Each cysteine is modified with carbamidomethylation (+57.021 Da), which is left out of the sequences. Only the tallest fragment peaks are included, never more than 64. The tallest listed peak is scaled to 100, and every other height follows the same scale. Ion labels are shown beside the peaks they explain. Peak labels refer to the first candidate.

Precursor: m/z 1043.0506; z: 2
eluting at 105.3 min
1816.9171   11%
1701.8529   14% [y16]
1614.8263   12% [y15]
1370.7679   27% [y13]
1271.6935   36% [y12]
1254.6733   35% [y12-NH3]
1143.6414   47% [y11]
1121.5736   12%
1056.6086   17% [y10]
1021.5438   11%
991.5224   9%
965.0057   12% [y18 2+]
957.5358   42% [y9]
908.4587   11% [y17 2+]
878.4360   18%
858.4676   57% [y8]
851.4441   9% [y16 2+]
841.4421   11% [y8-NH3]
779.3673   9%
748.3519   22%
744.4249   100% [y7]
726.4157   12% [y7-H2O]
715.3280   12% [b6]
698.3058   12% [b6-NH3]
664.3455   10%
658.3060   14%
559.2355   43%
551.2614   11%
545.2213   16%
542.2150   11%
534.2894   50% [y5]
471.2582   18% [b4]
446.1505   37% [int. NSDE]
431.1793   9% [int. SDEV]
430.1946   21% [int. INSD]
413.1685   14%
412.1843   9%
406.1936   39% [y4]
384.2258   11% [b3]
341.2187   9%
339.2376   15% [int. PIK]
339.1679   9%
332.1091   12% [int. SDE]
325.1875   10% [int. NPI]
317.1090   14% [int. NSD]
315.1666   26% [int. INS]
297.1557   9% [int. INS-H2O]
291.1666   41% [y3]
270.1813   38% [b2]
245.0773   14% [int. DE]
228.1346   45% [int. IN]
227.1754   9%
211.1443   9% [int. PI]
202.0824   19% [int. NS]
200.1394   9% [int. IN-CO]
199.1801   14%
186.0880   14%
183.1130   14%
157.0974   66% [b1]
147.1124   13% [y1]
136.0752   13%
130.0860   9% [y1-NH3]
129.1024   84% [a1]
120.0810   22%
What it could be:
1. [Carbamyl]-IINSDEVQSVVNPIKDGSK, probability 0.85
Precursor mass error: +5.6 ppm
Intensity explained: 77%
Neutral mass: 2084.087 Da
Residues whose order the peaks leave open: D5-E6, P13-I14, G17-S18

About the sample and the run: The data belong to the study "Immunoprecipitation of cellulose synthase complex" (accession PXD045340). The sample material stems from Arabidopsis thaliana. Sample details: material: seedlings; genotype: expressing LTi6b-GFP; treatment: control bait LTi6b-GFP; time: 10 days old; extract: GFP-Trap immunoprecipitation, on-bead trypsin digest. Protease used: trypsin. The fragmentation method was HCD, and the measurements were made on Q Exactive.